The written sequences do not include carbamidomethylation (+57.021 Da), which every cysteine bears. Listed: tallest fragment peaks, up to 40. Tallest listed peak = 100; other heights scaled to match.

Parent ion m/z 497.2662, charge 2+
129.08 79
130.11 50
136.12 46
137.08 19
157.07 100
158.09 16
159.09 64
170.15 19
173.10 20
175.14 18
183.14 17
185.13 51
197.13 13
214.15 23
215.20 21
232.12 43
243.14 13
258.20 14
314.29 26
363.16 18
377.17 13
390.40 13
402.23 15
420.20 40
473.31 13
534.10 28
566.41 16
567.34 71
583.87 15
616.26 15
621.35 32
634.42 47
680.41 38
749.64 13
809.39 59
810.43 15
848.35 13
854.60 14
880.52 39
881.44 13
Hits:
1. LAELFGSEK: very strong
Monoisotopic mass: 992.5179 Da
Mass error: -0.0 ppm
Intensity explained: 48%
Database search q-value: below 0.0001
Protein: Ribosome-binding ATPase YchF (ychF, A0R2T0)
Species: Mycolicibacterium smegmatis
Neutral mass: 992.518 Da
Labelled peaks: 363.16 (y3); 420.20 (y4); 567.34 (y5); 680.41 (y6); 809.39 (y7); 880.52 (y8); 185.13 (b2); 314.29 (b3); 129.08 (y1-H2O); 258.20 (y2-H2O); 402.23 (y4-H2O); 157.07 (a2); 810.43 (y7+i); 881.44 (y8+i)

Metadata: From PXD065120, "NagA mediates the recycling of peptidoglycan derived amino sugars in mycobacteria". This sample is of Mycolicibacterium smegmatis origin. Recorded for this sample: material: whole cells; medium: Middlebrook 7H9; time: mid-exponential phase (OD600 0.8); genotype: wild type. Protein cleavage by trypsin. The peptides were measured on Orbitrap Fusion. Fragment masses are of low resolution, good to about 0.5 m/z.